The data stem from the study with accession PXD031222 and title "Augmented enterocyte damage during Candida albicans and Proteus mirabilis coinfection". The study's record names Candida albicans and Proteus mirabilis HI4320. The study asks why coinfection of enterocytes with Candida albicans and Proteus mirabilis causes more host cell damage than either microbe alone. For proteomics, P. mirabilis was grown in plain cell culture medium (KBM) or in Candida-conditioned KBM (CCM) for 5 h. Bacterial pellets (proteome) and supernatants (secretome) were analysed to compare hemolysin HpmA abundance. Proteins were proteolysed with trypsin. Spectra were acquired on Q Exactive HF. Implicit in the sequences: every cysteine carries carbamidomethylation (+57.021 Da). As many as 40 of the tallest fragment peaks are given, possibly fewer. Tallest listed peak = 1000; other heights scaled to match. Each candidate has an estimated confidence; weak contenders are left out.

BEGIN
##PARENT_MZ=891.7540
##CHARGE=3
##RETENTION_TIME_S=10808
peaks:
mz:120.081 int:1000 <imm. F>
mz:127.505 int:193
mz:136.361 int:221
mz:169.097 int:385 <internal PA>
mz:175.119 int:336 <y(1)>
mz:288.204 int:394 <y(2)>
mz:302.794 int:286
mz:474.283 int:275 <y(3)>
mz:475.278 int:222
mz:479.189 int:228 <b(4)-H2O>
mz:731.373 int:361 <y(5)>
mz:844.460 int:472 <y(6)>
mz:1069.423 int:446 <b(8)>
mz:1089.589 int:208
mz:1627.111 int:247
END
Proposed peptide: ETEHYFFDLPAFSNMLQEWIR (high)
Chemical formula: C125H173N29O35S
Monoisotopic mass: 2672.2370 Da
Precursor mass error: +1.2 ppm
Protein's organism: Proteus mirabilis
Residues the ladder does not order: E1-D8, L9-M15, Q17-E18